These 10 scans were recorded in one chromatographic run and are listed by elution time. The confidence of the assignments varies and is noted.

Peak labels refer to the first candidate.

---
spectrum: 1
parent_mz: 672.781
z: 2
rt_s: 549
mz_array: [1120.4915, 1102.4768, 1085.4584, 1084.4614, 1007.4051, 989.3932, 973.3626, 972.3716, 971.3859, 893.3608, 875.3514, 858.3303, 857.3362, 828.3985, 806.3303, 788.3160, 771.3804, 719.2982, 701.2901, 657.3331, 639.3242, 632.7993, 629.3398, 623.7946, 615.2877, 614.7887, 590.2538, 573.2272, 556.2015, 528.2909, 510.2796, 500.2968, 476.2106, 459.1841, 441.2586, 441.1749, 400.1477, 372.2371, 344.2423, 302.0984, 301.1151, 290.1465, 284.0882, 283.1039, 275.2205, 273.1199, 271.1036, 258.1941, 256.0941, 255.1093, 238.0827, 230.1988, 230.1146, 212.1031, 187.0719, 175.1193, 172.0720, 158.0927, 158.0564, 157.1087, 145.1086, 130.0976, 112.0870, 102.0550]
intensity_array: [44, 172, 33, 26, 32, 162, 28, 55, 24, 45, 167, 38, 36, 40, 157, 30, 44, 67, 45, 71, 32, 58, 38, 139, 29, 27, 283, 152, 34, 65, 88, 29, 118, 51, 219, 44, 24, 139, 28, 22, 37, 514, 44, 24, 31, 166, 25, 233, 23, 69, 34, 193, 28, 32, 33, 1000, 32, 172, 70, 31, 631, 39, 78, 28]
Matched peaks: y_1 (175.1193), whole tag (145.1086), y_2 (290.1465), y_5 (590.2538), b_1 (258.1941), b_3-98 (441.2586), a_1 (230.1988), y_1-17 (158.0927), y_8-98 (875.3514), y_2-17 (273.1199), y_9-98 (989.3932), y_7 (806.3303), y_5-17 (573.2272), b_2 (372.2371), parent-98^2 (623.7946), y_4 (476.2106), R-17 immonium (112.0870), b_5-98 (657.3331), y_6 (719.2982), b_4-98 (528.2909), y_4-17 (459.1841), y_6-18 (701.2901), b_6-98 (771.3804), int. GED-18 (284.0882), b_7-98 (828.3985), int. ENG (301.1151), int. GE (187.0719), int. NG (172.0720), y_1-18 (157.1087), y_7-18 (788.3160), a_2 (344.2423), E immonium (102.0550), int. ENG-18 (283.1039), int. GED (302.0984)
ID: [+144.1021]-LNS[+79.9663]SENGEDR - 0.95

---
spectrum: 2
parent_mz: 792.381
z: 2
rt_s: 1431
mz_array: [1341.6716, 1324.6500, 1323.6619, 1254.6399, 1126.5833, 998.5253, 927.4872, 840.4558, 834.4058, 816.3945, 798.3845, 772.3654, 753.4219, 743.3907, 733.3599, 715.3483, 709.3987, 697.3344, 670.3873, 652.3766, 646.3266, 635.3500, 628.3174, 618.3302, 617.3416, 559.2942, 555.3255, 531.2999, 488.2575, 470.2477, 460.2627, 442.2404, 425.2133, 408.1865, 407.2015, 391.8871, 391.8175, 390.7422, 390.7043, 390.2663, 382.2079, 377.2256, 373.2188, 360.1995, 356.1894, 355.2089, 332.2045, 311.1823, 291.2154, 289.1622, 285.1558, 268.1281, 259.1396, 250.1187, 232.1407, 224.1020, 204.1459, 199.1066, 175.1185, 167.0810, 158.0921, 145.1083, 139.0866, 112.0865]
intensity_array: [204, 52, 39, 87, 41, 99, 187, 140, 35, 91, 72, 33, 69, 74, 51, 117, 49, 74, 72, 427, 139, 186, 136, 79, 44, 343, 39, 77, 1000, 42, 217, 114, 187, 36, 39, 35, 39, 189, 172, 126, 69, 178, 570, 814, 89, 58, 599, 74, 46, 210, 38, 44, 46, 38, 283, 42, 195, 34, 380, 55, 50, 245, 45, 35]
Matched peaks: b_4 (488.2575), b_3 (360.1995), a_3 (332.2045), y_3 (373.2188), y_6-98 (652.3766), y_1 (175.1185), b_5 (559.2942), b_1 (232.1407), whole tag (145.1083), a_4 (460.2627), b_2 (289.1622), a_1 (204.1459), y_9-98 (927.4872), y_8-98 (840.4558), b_6 (646.3266), b_6-18 (628.3174), b_7-18 (715.3483), y_4-98 (442.2404), y_10-98 (998.5253), b_8-18 (816.3945), y_3-17 (356.1894), y_13-98 (1254.6399), a_6 (618.3302), a_5 (531.2999), parent-98^2 (743.3907), y_7-98 (753.4219), y_3-18 (355.2089), b_7 (733.3599), y_1-17 (158.0921), y_2-17 (259.1396), b_4-18 (470.2477), y_11-98 (1126.5833), y_5-98 (555.3255), R-17 immonium (112.0865), b_8 (834.4058), int. TP (199.1066)
ID: [+144.1021]-SGAQASSTPLS[+79.9663]PTR - 0.95

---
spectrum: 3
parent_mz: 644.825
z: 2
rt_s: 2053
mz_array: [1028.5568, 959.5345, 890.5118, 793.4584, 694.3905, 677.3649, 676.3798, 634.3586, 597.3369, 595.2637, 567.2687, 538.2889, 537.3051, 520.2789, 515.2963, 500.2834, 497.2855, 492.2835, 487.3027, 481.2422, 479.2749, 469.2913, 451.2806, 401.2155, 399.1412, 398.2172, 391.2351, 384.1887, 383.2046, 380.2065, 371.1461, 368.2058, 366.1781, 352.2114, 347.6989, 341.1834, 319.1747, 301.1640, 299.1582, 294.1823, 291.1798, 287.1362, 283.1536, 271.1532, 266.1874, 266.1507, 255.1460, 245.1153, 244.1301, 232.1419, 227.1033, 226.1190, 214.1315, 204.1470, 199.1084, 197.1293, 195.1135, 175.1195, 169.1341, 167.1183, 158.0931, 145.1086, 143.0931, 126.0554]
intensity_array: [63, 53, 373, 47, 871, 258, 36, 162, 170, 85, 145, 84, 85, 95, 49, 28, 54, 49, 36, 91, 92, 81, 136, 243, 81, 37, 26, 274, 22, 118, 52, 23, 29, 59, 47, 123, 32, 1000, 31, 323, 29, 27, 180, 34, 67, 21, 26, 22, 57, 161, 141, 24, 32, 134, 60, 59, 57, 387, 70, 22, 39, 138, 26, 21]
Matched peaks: b_2-98 (301.1640), y_6 (694.3905), y_1 (175.1195), y_8 (890.5118), int. PVP (294.1823), y_3-17 (384.1887), y_6-17 (677.3649), y_3 (401.2155), y_5 (597.3369), b_1 (232.1419), a_4 (567.2687), int. PE (227.1033), whole tag (145.1086), a_1 (204.1470), int. PPVPE (520.2789), b_4 (595.2637), b_2 (399.1412), int. PV-28 (169.1341), int. PE-28 (199.1084), int. PV (197.1293), int. PP (195.1135), b_4-98 (497.2855), y_9-98 (959.5345), a_2 (371.1461), y_7 (793.4584), y_6^2 (347.6989), y_1-17 (158.0931), b_3-98 (398.2172), y_6-18 (676.3798), y_4 (500.2834), y_2-17 (287.1362), int. PVPP (391.2351), y_3-18 (383.2046), int. PP-28 (167.1183)
ID: [+144.1021]-SS[+79.9663]PVPPVPER - 0.99

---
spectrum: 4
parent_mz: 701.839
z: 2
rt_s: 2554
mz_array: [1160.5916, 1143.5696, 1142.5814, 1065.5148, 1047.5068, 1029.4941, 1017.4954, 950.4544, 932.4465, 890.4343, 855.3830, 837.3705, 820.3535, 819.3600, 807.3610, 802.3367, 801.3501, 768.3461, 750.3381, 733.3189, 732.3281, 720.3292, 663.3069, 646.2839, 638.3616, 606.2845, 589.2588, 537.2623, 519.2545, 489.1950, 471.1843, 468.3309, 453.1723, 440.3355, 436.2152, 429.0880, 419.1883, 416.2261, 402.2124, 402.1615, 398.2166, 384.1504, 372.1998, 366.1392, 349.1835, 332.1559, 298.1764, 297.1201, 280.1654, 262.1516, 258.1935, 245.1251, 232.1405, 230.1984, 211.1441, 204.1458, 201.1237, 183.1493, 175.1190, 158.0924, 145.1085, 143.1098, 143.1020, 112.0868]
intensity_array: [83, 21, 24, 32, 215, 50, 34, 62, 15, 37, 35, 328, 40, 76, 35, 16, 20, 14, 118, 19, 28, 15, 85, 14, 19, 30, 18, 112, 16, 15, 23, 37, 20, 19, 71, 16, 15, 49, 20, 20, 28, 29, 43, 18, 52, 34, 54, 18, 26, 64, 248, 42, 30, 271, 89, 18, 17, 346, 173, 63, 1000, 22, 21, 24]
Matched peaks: whole tag (145.1085), int. PI-28 (183.1493), y_9-98 (837.3705), a_1 (230.1984), b_1 (258.1935), y_11-98 (1047.5068), y_1 (175.1190), y_8-98 (750.3381), y_5 (537.2623), int. PI (211.1441), y_7-98 (663.3069), y_4 (436.2152), y_2 (262.1516), y_1-17 (158.0924), y_10-98 (950.4544), int. PIS (298.1764), y_3 (349.1835), y_2-17 (245.1251), b_3 (468.3309), y_3-17 (332.1559), y_6-98 (606.2845), int. PIS-18 (280.1654), R-17 immonium (112.0868), a_3 (440.3355), int. IS (201.1237), y_5-18 (519.2545), y_4-17 (419.1883)
ID: [+144.1021]-LPISSGS[+79.9663]TSSSR - 0.60; else [+144.1021]-LPISSGST[+79.9663]SSSR - 0.15; else [+144.1021]-LPIS[+79.9663]SGSTSSSR - 0.10; else [+144.1021]-LPISS[+79.9663]GSTSSSR - 0.10
The doubt is over which residue is modified.

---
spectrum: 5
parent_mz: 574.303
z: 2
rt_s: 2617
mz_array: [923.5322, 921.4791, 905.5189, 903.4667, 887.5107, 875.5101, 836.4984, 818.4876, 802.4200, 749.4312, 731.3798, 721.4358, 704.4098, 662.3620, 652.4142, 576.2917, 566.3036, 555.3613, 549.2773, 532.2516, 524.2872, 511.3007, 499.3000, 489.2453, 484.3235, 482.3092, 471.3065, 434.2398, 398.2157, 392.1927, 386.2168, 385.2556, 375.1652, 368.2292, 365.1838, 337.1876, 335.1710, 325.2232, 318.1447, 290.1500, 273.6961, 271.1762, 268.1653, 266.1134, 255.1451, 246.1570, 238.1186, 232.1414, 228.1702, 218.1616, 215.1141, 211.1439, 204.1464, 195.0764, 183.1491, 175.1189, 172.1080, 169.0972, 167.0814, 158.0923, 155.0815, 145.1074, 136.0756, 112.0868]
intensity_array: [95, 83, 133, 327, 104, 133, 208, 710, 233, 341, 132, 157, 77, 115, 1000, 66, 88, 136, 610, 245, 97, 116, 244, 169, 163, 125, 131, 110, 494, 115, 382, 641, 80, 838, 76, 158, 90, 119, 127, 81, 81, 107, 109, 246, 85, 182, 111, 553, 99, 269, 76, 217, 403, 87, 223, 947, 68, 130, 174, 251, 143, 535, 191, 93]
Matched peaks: y_6 (652.4142), y_1 (175.1189), y_3-17 (368.2292), y_8-98 (818.4876), y_3 (385.2556), b_1 (232.1414), whole tag (145.1074), b_3-98 (398.2157), a_1 (204.1464), y_1-17 (158.0923), int. PL-28 (183.1491), int. PL (211.1439), y_4 (484.3235), y_7-98 (721.4358), y_5 (555.3613), b_8-98 (875.5101), int. PA (169.0972), int. PAV (268.1653), y_2-17 (271.1762), R-17 immonium (112.0868), b_5-98 (566.3036)
ID: [+144.1021]-SPS[+79.9663]PAVPLR - 0.99

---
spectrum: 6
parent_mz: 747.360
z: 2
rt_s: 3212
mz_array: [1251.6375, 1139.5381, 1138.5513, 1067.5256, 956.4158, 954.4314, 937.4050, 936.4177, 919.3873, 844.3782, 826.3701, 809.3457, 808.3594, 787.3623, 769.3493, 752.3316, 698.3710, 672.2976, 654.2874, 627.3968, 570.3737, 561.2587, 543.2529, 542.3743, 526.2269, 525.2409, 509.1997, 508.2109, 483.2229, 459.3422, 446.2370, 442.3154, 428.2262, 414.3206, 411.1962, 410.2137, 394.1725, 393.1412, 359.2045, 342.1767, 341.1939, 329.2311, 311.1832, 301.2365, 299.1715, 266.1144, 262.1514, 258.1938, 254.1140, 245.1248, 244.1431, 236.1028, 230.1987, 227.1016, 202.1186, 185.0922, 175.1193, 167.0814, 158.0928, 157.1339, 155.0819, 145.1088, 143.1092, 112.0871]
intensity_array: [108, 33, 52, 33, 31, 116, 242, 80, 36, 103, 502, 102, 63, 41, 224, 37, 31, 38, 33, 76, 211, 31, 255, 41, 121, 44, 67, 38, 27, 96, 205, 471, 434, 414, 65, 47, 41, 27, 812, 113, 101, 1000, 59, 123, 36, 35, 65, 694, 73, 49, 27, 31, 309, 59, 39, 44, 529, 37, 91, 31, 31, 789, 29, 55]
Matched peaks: b_2 (329.2311), y_3 (359.2045), whole tag (145.1088), b_1 (258.1938), y_1 (175.1193), y_8-98 (826.3701), b_3 (442.3154), y_4-98 (428.2262), a_3 (414.3206), a_1 (230.1987), y_5-98 (543.2529), y_7-98 (769.3493), b_4 (570.3737), a_2 (301.2365), y_9-98 (954.4314), y_3-17 (342.1767), y_3-18 (341.1939), y_1-17 (158.0928), b_5 (627.3968), y_2 (262.1514), int. PE (227.1016), R-17 immonium (112.0871), y_11-98 (1138.5513), y_2-17 (245.1248), int. PS (185.0922), a_4 (542.3743), y_6-98 (672.2976), int. PS-18 (167.0814), int. IQG (299.1715), y_11-98 iso1 (1139.5381), int. GP (155.0819), parent-98^2 (698.3710), y_2-18 (244.1431)
ID: [+144.1021]-LAIQGPEDS[+79.9663]PSR - 0.99

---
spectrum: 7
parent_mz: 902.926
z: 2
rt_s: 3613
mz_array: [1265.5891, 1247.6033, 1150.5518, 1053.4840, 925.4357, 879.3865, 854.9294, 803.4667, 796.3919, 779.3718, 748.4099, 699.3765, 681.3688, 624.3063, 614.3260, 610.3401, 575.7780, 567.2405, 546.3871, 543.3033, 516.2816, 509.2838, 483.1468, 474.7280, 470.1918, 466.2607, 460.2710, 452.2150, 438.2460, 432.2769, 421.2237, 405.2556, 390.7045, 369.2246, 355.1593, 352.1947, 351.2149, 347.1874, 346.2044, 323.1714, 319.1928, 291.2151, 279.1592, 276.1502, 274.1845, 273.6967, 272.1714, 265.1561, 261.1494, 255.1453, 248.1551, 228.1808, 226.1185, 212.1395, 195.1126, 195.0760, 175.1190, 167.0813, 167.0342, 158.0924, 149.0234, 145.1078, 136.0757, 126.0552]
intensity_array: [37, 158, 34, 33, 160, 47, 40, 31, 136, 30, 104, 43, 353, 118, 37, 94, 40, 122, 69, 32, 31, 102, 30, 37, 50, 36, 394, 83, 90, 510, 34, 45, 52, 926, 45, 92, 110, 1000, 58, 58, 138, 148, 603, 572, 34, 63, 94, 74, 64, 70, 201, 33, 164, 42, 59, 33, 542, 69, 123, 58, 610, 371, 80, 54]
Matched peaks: b_2 (347.1874), y_3 (369.2246), b_1 (276.1502), y_1 (175.1190), a_3 (432.2769), b_3 (460.2710), whole tag (145.1078), y_7-98 (681.3688), a_1 (248.1551), int. PQ (226.1185), y_9-98 (925.4357), y_12-98 (1247.6033), a_2 (319.1928), y_8-98 (796.3919), y_10-18^2 (567.2405), y_12-98^2 (624.3063), y_3-18 (351.2149), y_5-98 (509.2838), y_2 (272.1714), y_3-17 (352.1947), y_4-98 (438.2460), int. PPQE (452.2150), y_2-17 (255.1453), int. PP (195.1126), int. PPQ (323.1714), y_1-17 (158.0924), int. PQED (470.1918), int. PQE (355.1593), y_11-98^2 (575.7780), y_11-98 (1150.5518)
ID: [+144.1021]-MALPPQEDATAS[+79.9663]PPR - 0.95; else [+144.1021]-MALPPQEDAT[+79.9663]ASPPR - 0.05
The doubt is over which residue is modified.

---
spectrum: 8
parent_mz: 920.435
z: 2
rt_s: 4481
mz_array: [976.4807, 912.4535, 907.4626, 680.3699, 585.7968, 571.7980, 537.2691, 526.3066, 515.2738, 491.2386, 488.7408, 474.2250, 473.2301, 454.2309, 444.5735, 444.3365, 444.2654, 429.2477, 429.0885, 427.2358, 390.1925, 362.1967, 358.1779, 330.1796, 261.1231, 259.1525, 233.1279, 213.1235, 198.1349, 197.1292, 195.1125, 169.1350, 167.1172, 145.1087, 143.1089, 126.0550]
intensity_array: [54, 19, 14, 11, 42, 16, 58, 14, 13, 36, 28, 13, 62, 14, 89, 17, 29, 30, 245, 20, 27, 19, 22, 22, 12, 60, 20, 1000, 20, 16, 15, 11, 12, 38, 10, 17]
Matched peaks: y_2 (213.1235), b_3-18 (473.2301), b_1 (259.1525), b_8-98^2 (537.2691), b_7-98 (976.4807), b_9-98^2 (585.7968), whole tag (145.1087), b_3 (491.2386), b_7-98^2 (488.7408), b_2 (390.1925), int. PPY (358.1779), int. PY-28 (233.1279), a_2 (362.1967), int. VP (197.1292), y_2-18 (195.1125), b_6 (907.4626), b_3-18 iso1 (474.2250), int. PY (261.1231), int. VP-28 (169.1350)
ID: [+144.1021]-NMTPYRS[+79.9663]PPPYVPP - 0.98

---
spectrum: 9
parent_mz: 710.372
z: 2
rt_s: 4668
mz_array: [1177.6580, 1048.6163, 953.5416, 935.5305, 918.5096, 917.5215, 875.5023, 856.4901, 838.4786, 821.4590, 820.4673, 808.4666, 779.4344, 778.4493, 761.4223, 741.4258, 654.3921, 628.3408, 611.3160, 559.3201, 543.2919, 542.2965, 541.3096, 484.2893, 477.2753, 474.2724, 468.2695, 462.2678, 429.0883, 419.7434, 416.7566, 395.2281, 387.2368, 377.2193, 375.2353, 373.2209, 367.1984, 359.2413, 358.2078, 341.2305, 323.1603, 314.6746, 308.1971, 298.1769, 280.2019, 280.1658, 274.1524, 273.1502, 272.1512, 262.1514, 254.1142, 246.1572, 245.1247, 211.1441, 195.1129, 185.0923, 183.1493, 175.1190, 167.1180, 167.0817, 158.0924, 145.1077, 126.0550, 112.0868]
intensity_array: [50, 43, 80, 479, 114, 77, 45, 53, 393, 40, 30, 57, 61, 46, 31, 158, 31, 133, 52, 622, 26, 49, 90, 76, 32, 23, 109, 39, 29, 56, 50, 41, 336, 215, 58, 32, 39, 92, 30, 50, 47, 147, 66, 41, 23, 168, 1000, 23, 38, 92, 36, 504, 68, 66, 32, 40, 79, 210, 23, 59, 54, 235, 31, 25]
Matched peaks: b_1 (274.1524), y_5 (559.3201), a_1 (246.1572), y_9-98 (935.5305), y_8-98 (838.4786), b_2 (387.2368), whole tag (145.1077), y_1 (175.1190), y_5^2 (280.1658), y_7-98 (741.4258), y_6-98^2 (314.6746), y_6-98 (628.3408), y_9-98^2 (468.2695), y_2 (262.1514), a_2 (359.2413), y_5-18 (541.3096), int. LP-28 (183.1493), b_3 (484.2893), y_2-17 (245.1247), int. LPP (308.1971), int. LP (211.1441), int. PS-18 (167.0817), y_3 (375.2353), y_8-98^2 (419.7434), y_1-17 (158.0924), y_5-17 (542.2965), y_10-98 (1048.6163), int. PSL (298.1769), int. PS (185.0923), y_4 (462.2678), int. PP (195.1129), y_3-17 (358.2078), y_5-17 iso1 (543.2919), R-17 immonium (112.0868), int. PP-28 (167.1180)
ID: [+144.1021]-ELPPLS[+79.9663]PSLSR - 0.99

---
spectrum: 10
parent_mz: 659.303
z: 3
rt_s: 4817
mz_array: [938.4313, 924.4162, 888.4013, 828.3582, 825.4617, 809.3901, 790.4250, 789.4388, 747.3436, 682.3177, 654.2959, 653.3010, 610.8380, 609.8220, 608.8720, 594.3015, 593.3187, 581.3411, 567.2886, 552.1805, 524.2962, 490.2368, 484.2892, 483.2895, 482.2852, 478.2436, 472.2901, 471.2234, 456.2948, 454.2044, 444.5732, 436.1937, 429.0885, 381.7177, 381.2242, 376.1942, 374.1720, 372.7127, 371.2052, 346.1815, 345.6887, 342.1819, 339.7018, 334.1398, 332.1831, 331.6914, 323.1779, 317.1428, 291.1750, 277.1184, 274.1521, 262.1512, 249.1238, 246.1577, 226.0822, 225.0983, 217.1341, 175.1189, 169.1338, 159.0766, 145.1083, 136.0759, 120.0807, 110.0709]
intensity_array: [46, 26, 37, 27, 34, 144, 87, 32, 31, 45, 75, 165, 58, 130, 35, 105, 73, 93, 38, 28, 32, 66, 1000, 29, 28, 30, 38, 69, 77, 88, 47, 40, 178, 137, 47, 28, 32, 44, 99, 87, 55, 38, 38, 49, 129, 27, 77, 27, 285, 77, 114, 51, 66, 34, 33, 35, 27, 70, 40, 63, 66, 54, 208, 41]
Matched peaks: no ion series assigned
ID: not identified

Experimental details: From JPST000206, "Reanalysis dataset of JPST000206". The material is from Homo sapiens. Quantitative phosphoproteomics comparing a metastatic clone of the colorectal cancer cell line HCT116 with its non-metastatic parent clone. IMAC phosphopeptide enrichment, iTRAQ labelling (metastatic 116/117, parent 114/115), SCX fractionation, reversed-phase LC-MS/MS on LTQ Orbitrap Velos with HCD or CID fragmentation. Proteins were proteolysed with trypsin. Tandem mass spectra were obtained on LTQ Orbitrap Velos.